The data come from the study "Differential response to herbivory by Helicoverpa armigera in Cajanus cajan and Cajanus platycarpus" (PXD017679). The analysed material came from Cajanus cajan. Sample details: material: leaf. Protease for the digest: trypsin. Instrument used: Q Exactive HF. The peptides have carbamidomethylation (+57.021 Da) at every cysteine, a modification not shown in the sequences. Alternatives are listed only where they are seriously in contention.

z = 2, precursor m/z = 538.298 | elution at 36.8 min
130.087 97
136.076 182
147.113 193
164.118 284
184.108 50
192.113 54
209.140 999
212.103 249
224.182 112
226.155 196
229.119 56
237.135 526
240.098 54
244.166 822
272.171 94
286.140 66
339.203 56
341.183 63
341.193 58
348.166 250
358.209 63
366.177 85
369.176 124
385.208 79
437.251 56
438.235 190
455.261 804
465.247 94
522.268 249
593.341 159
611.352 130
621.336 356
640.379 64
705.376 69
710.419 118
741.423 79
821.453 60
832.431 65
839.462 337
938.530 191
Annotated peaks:
147.113	y1 +K
244.166	y2 +P
358.209	y3 +N
455.261	y4 +P
611.352	y6 +GV
710.419	y7 +V
839.462	y8 +E
938.530	y9 +V
237.135	b2 +HV
366.177	b3 +E
465.247	b4 +V
522.268	b5 +G
621.336	b6 +V
832.431	b8 +PN
130.087	y1-NH3
226.155	y2-H2O
341.183	y3-NH3
437.251	y4-H2O
438.235	y4-NH3
821.453	y8-H2O
348.166	b3-H2O
209.140	a2
593.341	a6
184.108	PN-CO internal
212.103	PN internal
229.119	VE internal
286.140	EVG internal
385.208	VEVG internal
Interpretation: HVEVGVPNPK (prob. 0.99)
Molecular formula: C48H78N14O14
Backbone bonds with an ion: 9 of 9
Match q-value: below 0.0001
From protein: Enoyl reductase (ER) domain-containing protein (KK1_022433, A0A151TP14)
Position in protein: 23-32
Organism: Cajanus cajan
Precursor neutral mass: 1074.581 Da
Stretches of unproven order: none